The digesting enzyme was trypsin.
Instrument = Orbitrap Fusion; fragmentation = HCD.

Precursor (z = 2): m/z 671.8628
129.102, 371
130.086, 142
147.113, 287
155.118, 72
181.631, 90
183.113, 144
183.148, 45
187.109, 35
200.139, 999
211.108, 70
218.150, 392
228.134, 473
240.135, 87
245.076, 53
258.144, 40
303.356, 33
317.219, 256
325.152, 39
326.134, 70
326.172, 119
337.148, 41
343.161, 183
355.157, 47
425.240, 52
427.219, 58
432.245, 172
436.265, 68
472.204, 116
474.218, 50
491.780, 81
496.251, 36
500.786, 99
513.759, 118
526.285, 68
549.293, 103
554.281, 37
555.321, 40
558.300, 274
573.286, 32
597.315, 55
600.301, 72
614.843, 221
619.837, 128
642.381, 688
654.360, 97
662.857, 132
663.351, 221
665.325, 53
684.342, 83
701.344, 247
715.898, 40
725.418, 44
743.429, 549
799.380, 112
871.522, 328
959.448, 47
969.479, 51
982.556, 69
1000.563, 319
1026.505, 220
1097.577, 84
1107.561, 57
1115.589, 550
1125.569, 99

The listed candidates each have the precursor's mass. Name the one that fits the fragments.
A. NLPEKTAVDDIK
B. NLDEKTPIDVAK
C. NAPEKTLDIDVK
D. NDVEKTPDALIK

Choose B, NLDEKTPIDVAK. b and y ions matched: 5 for A, 21 for B, 2 for C and 2 for D.

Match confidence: 99%
Identified fragments: {"200.139": "a2", "642.381": "y6", "1115.589": "y10", "743.429": "y7", "228.134": "b2", "218.150": "y2", "129.102": "y1-H2O", "871.522": "y8", "1000.563": "y9", "147.113": "y1", "558.300": "y10^2", "317.219": "y3", "701.344": "b6", "663.351": "precursor-NH3^2", "614.843": "y11^2", "1026.505": "b9", "343.161": "b3", "432.245": "y4", "130.086": "y1-NH3", "662.857": "precursor-H2O^2", "326.172": "int PID", "513.759": "b9^2", "472.204": "b4", "549.293": "y10-H2O^2", "1125.569": "b10", "500.786": "y9^2", "240.135": "int EK-H2O", "1097.577": "y10-H2O", "491.780": "y9-H2O^2", "600.301": "b5", "211.108": "b2-NH3", "326.134": "b3-NH3", "982.556": "y9-H2O", "436.265": "y8^2", "427.219": "int TPID", "1107.561": "b10-H2O", "245.076": "int DE", "425.240": "int PIDV", "474.218": "int DEKT", "725.418": "y7-H2O", "258.144": "int EK", "325.152": "b3-H2O"}